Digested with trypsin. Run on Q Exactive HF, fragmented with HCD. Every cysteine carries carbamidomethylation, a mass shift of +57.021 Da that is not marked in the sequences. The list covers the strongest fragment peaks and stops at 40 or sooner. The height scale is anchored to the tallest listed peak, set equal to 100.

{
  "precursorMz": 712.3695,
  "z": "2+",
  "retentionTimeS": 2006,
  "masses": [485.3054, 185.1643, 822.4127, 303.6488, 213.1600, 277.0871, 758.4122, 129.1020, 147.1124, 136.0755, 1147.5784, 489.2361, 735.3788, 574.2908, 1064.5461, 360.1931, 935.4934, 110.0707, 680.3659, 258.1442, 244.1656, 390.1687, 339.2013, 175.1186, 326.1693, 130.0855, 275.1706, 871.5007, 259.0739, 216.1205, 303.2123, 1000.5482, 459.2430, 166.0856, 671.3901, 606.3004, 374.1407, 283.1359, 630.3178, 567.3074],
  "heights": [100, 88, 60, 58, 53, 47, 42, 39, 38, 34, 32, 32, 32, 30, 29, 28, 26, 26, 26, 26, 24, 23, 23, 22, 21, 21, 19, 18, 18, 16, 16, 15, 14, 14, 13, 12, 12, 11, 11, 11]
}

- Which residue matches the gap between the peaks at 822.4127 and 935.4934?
  The gap comes to 113.0807. The residue that fits is leucine or isoleucine (L/I), residue mass 113.0841.

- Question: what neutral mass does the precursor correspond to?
  The neutral mass is 1422.724 Da, from (m/z − 1.00728) × 2.

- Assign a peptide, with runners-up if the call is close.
  LVM(ox)ELSGEM(ox)VRK
How sure: 99%
Lower-ranked matches: none

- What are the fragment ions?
  185.1643 (a2), 822.4127 (y7), 213.1600 (b2), 758.4122 (y7-CH4SO), 129.1020 (y1-H2O), 147.1124 (y1), 1147.5784 (y10-CH4SO), 489.2361 (b4), 735.3788 (y6), 1064.5461 (y9), 360.1931 (b3), 935.4934 (y8), 680.3659 (precursor-CH4SO(2+)), 258.1442 (int. LSG), 390.1687 (int. M(ox)EL), 130.0855 (y1-NH3), 871.5007 (y8-CH4SO), 303.2123 (y2), 459.2430 (y8-H2O(2+))